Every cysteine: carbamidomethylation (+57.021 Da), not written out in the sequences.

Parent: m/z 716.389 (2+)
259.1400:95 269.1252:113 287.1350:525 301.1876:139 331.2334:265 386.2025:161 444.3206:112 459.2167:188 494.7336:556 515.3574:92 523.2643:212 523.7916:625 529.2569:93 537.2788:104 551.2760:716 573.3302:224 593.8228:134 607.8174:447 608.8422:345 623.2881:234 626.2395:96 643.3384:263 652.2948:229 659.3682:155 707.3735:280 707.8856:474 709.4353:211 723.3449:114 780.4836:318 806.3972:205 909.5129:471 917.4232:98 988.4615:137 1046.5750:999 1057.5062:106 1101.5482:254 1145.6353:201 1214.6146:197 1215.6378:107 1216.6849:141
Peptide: NTAVHEAGHALLAK (confident, 99%)
Mods: none | Molecular formula: C62H102N20O19 | Intensity explained: 88% | Bonds covered: 12 of 13 | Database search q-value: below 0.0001 | Protein: ATP-dependent zinc metalloprotease FtsH (ftsH, Q1D491) | Protein's organism: Myxococcus xanthus | Order not fixed by the main ion series: G8-H9
Annotation:
259.1400	a3
269.1252	b3-H2O
287.1350	b3
331.2334	y3
386.2025	b4
444.3206	y4
459.2167	b9^2
494.7336	b10^2
515.3574	y5
523.2643	b5
523.7916	y10^2
551.2760	b11^2
573.3302	y11^2
607.8174	b12^2
608.8422	y12^2
643.3384	b13^2
652.2948	b6
659.3682	y13^2
707.3735	precursor-H2O^2
707.8856	precursor-NH3^2
709.4353	y7
723.3449	b7
780.4836	y8
909.5129	y9
917.4232	b9
988.4615	b10
1046.5750	y10
1101.5482	b11
1145.6353	y11
1214.6146	b12
1216.6849	y12

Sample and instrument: Origin (species): Myxococcus xanthus DK 1622. Sample details: strain: DK1622 background; material: cells. Protein cleavage by trypsin. MS instrument: Orbitrap Exploris 480 | fragmentation: HCD.